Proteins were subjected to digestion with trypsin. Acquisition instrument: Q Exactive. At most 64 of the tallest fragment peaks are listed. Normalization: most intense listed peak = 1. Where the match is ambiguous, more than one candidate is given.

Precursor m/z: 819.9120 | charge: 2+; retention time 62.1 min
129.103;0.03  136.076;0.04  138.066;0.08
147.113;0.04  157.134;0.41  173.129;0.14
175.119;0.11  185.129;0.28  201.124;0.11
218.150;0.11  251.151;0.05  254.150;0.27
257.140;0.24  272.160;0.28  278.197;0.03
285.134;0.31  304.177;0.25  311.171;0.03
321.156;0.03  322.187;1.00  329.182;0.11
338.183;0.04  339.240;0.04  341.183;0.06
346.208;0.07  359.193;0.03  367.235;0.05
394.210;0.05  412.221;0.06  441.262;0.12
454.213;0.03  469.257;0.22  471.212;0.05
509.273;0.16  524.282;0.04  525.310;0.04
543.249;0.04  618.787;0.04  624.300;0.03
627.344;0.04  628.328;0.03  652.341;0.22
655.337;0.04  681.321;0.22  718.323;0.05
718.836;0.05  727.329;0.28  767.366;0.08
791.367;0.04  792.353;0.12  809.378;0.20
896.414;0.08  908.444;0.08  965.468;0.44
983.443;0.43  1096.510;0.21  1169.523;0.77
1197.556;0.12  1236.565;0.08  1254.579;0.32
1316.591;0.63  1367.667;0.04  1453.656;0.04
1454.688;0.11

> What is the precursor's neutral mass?
1637.809 Da, obtained as 2 × (m/z − 1.00728).

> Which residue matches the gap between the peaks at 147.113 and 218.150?
Here the gap is 71.037, a match for alanine (A) with its residue mass of 71.037.

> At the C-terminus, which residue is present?
It is lysine (K).

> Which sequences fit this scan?
AISLGTMGVQGDYQAK
Assignment confidence: 0.99

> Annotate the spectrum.
y1-H2O at 129.103 | imm Y at 136.076 | y1 at 147.113 | a2 at 157.134 | b2 at 185.129 | y2-NH3 at 201.124 | y2 at 218.150 | b3-H2O at 254.150 | b3 at 272.160 | y3-NH3 at 329.182 | y3 at 346.208 | int SLGT at 359.193 | b4-H2O at 367.235 | y4 at 509.273 | y12-H2O 2+ at 618.787 | y5 at 624.300 | y6 at 681.321 | y7-H2O at 791.367 | y7-NH3 at 792.353 | y7 at 809.378 | y8 at 908.444 | y9 at 965.468 | y10 at 1096.510 | y11 at 1197.556 | y12-H2O at 1236.565 | y12 at 1254.579 | y13 at 1367.667 | y14 at 1454.688
Apparently also in the isolation window: ALHFWSEDQSVYR/2 at m/z 819.39, with y1 at 175.119 | b3 at 322.187 | y2 at 338.183 | b4 at 469.257 | y4 at 524.282 | y5 at 652.341 | b5 at 655.337 | y6 at 767.366 | y7 at 896.414 | y8 at 983.443 | y9 at 1169.523 | y10 at 1316.591 | y11 at 1453.656